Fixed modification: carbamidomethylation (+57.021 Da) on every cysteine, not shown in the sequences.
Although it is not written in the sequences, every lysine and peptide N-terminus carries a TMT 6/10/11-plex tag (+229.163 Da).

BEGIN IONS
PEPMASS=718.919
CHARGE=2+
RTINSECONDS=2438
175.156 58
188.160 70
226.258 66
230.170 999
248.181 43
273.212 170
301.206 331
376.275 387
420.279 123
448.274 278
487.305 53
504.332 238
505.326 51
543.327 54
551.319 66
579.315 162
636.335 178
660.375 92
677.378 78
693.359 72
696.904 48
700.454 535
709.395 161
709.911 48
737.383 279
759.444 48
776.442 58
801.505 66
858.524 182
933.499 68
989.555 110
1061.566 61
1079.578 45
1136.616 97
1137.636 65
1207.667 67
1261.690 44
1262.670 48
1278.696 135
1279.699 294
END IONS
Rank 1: AFMGTPVQK [99%]
Modified residues: only the fixed ones
Elemental formula: C60[13C]8H111N13[15N]2O16S
Calculated monoisotopic mass: 1435.8263 Da
Bond coverage: 7 of 8
Residues whose order the peaks leave open: P6-V7
Fragment annotation: 230.170 [whole tag] | 273.212 [a1] | 301.206 [b1] | 376.275 [y1] | 420.279 [a2] | 448.274 [b2] | 487.305 [y2-NH3] | 504.332 [y2] | 551.319 [a3] | 579.315 [b3] | 636.335 [b4] | 700.454 [y4] | 709.911 [prec-H2O++] | 737.383 [b5] | 801.505 [y5] | 858.524 [y6] | 933.499 [b7] | 989.555 [y7] | 1061.566 [b8]

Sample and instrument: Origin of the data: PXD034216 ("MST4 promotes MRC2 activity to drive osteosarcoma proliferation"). Source species: Homo sapiens. The sample: strain: SaOS-2; material: osteosarcoma cells; tmt mix: MST4 overexpression and empty vector control, three replicates each. Digested with trypsin. The measurements used Orbitrap Fusion as the mass spectrometer and HCD for fragmentation.